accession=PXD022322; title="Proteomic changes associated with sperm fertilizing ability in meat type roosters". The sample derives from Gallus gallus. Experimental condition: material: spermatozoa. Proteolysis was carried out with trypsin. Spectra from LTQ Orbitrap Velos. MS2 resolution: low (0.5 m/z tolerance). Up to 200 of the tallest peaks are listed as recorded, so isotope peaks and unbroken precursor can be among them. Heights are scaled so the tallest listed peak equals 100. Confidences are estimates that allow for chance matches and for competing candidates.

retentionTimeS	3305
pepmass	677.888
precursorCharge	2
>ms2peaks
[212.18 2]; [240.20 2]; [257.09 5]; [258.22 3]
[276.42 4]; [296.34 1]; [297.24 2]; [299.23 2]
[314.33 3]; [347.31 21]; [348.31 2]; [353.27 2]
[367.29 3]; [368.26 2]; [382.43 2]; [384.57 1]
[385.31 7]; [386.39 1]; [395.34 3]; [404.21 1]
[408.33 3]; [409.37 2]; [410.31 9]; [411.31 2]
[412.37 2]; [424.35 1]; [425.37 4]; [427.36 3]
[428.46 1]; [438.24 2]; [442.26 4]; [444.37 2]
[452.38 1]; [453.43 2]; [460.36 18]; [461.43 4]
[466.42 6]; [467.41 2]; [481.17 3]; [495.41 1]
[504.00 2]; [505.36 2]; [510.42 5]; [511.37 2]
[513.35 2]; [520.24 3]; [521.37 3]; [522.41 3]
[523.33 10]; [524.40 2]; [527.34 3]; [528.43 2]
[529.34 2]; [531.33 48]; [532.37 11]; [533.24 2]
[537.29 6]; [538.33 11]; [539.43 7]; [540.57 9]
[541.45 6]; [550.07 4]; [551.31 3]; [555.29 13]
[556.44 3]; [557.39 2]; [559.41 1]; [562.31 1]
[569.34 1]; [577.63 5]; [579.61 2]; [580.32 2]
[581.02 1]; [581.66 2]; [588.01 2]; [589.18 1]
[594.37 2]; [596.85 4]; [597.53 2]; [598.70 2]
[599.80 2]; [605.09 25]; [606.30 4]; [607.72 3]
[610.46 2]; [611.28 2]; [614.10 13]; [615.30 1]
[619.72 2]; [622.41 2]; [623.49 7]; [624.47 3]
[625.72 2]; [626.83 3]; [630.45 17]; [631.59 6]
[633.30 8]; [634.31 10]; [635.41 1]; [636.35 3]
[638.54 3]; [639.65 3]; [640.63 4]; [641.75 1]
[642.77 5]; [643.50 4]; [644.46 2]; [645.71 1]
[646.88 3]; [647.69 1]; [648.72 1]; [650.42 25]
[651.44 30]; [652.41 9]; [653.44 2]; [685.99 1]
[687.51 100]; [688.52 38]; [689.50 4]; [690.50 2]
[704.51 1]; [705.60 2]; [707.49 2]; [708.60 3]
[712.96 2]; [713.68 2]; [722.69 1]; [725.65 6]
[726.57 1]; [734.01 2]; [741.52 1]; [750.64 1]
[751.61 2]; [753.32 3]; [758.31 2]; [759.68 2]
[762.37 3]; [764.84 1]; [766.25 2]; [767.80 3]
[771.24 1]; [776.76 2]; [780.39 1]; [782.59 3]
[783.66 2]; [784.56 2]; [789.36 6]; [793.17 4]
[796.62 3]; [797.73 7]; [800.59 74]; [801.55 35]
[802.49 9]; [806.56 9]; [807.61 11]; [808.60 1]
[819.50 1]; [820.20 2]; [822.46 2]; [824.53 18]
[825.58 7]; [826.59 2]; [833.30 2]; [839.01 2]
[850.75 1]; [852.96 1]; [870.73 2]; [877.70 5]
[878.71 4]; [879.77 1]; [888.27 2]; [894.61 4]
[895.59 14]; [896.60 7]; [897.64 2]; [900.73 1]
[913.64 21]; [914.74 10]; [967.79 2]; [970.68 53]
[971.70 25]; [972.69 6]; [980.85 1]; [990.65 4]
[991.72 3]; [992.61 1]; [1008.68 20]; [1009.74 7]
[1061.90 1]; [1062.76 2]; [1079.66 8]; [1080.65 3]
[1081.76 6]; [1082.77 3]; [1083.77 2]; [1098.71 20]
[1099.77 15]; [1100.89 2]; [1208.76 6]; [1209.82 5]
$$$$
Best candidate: AGQQGLLGVAIAEK
Estimated probability: 99%
Runners-up: none in contention
Explained intensity: 64%
Residues whose order the peaks leave open: A1-G2, E13-K14
Fragment matches:
ion	m/z
y3	347.31
y4	460.36
y5	531.33
y6	630.45
y7	687.51
y8	800.59
y9	913.64
y10	970.68
y11	1098.71
y12²⁺	614.10
b4	385.31
b5	442.26
b6	555.29
b9	824.53
b10	895.59
b11	1008.68
b12	1079.66
y8-H2O	782.59
y12-H2O²⁺	605.09
b3-NH3	240.20
b4-H2O	367.29
b6-H2O	537.29
b6-NH3	538.33
b7-H2O	650.42
b7-NH3	651.44
b9-H2O	806.56
b9-NH3	807.61
b11-H2O	990.65
b12-NH3	1062.76
a6	527.34
b4+i	386.39
y4+i	461.43
y5+i	532.37
b6+i	556.44
y6+i	631.59
b7-NH3+i	652.41
y7+i	688.52
y8+i	801.55
b9-NH3+i	808.60
b9+i	825.58
y9+i	914.74
y10+i	971.70
b11+i	1009.74
y11+i	1099.77